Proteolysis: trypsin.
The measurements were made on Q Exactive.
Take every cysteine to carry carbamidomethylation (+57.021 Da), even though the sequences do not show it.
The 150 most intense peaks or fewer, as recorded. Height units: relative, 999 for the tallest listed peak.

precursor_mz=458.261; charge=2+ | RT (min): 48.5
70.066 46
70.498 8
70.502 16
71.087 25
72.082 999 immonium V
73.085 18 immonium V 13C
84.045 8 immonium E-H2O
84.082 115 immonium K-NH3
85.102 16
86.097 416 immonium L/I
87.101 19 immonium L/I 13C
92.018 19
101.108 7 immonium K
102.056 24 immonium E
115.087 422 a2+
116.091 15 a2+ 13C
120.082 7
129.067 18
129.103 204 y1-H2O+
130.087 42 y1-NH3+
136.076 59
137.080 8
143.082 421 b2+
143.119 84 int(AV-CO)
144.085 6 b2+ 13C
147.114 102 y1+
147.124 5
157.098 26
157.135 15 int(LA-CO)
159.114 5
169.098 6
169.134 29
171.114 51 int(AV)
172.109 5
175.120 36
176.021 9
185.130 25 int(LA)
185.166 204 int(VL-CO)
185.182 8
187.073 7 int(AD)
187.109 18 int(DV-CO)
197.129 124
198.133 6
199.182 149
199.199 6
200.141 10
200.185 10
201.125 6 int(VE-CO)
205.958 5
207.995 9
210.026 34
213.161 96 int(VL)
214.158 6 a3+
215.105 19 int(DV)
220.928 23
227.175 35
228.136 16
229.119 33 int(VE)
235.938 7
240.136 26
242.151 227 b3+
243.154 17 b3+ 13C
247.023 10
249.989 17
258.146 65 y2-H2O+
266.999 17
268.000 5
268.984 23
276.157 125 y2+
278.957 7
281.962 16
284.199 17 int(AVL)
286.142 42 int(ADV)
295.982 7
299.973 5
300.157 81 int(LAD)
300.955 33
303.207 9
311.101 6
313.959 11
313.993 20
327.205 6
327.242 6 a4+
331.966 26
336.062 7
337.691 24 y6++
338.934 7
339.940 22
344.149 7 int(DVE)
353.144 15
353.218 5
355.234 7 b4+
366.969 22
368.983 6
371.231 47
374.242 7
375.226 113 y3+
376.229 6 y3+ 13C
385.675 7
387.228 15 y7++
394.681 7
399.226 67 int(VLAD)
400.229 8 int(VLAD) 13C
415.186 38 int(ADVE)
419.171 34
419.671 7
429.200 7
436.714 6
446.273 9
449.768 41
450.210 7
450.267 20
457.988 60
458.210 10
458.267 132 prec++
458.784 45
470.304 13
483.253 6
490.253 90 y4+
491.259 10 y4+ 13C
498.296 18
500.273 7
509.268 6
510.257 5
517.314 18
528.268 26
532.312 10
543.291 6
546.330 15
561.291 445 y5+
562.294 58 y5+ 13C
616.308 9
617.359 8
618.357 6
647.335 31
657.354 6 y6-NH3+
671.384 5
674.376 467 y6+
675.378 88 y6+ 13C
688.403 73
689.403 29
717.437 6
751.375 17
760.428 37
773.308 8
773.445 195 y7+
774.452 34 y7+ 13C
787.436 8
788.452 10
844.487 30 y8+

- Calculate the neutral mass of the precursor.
  914.507 Da. Working: subtract the proton mass 1.00728 from the m/z, then multiply by 2.

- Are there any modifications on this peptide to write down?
  No reportable modification.

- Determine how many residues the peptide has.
  Residues: 9.

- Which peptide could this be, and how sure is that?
  1. AAVLADVEK [high]
Probable second peptide in the scan: GVLDTQGVK, charge 2, m/z 458.76; its peaks: b2+ (157.098), y3+ (303.207), y5+ (532.312), y6+ (647.335), y7+ (760.428)